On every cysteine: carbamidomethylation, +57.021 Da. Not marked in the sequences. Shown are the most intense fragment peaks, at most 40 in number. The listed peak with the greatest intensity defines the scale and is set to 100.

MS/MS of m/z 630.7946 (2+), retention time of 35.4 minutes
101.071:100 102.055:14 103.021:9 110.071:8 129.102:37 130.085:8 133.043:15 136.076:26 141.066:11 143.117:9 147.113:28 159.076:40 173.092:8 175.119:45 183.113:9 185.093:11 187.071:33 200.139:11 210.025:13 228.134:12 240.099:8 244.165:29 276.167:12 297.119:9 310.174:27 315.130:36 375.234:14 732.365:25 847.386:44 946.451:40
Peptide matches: {"GEQVDNNEVTR": 0.99}
Chemical formula: C49H81N17O22
From protein: G protein-coupled receptor kinase (grk1b, Q49HN0)
Taxon: Danio rerio
Residues the ladder does not order: G1-E2, N6-E8
Fragment annotation:
- imm(Q), 101.071
- imm(E), 102.055
- a2, 159.076
- y1, 175.119
- b2, 187.071
- int(QV-CO), 200.139
- int(QV), 228.134
- y2, 276.167
- b3-H2O, 297.119
- b3, 315.130
- y3, 375.234
- y6, 732.365
- y7, 847.386
- y8, 946.451

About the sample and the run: The sample was taken from Danio rerio. Recorded for this sample: material: whole larvae; time: 6 days post fertilization. Protease used: trypsin. Instrument used: Q Exactive.